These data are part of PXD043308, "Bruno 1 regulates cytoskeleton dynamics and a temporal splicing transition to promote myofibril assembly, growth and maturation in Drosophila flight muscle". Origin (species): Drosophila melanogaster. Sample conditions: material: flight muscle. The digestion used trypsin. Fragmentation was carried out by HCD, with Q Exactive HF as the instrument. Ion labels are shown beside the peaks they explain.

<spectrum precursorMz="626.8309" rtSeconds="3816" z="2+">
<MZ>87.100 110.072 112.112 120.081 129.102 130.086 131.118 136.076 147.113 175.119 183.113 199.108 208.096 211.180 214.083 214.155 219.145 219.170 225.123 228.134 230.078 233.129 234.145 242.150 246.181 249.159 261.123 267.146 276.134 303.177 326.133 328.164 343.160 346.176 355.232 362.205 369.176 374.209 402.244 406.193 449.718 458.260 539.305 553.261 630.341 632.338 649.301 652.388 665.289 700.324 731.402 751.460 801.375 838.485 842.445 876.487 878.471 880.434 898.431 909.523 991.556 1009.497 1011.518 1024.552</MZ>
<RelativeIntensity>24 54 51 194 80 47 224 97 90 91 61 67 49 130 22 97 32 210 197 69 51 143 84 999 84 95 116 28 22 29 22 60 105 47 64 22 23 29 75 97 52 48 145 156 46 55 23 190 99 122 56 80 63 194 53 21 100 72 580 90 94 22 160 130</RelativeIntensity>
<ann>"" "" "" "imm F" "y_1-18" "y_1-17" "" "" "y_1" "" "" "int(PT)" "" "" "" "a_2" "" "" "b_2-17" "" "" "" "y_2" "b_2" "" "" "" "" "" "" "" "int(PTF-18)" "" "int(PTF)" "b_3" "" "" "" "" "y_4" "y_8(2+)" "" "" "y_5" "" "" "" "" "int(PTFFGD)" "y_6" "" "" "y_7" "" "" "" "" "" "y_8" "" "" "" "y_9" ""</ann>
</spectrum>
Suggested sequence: IQIPTFFGDSK
Match probability: 0.99
Molecular formula: C59H89N13O17
Mass error: -2.1 ppm
Matched intensity: 50%
Bond coverage: 8 of 10
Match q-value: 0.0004
From protein: ORF (ORF, Q8I7Q1)
Location: 234-244
Precursor neutral mass: 1251.647 Da
Stretches of unproven order: I1-Q2, G8-D9